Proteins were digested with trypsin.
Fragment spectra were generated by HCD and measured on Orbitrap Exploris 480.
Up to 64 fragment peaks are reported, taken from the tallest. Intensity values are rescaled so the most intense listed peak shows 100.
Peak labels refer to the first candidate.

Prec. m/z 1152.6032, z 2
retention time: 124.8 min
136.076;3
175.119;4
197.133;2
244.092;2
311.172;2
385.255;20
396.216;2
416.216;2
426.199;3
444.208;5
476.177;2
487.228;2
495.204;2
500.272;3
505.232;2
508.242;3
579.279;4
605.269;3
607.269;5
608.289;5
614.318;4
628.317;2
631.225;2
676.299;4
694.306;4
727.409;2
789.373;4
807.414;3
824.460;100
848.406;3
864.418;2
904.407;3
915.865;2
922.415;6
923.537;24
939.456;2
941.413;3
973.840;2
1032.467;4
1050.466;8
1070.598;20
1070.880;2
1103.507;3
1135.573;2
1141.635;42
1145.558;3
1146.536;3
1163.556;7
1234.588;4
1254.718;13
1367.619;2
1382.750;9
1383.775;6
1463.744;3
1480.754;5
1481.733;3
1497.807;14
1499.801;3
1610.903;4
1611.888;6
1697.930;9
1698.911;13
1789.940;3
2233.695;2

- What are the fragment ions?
  175.119 y(1) +R, 385.255 y(3) +PI, 614.318 y(5) +ND, 727.409 y(6) +L, 824.460 y(7) +P, 923.537 y(8) +V, 1070.598 y(9) +F, 1141.635 y(10) +A, 1254.718 y(11) +I, 1497.807 y(13) +DQ, 1610.903 y(14) +L, 1697.930 y(15) +S, 444.208 b(5), 607.269 b(6) +Y, 694.306 b(7) +S, 922.415 b(9) +LD, 1050.466 b(10) +Q, 1163.556 b(11) +I, 1234.588 b(12) +A, 426.199 b(5)-H2O, 676.299 b(7)-H2O, 789.373 b(8)-H2O, 904.407 b(9)-H2O, 1032.467 b(10)-H2O, 1145.558 b(11)-H2O, 1146.536 b(11)-NH3, 416.216 a(5), 579.279 a(6), 244.092 int(DQ), 136.076 Y immonium

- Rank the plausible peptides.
  ADLSGYSLDQIAFVPLNDPIR
Confidence: near certain, 99%

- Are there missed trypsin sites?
  Zero missed sites.

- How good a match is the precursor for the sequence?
  From the calculated m/z, 1152.5972, an error of +5.2 ppm follows.

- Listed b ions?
  b5, b6, b7, b9, b10, b11 and b12.

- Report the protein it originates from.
  Aminohydrolase (pRL100068, Q1M866, Rhizobium johnstonii), residues 390 to 410.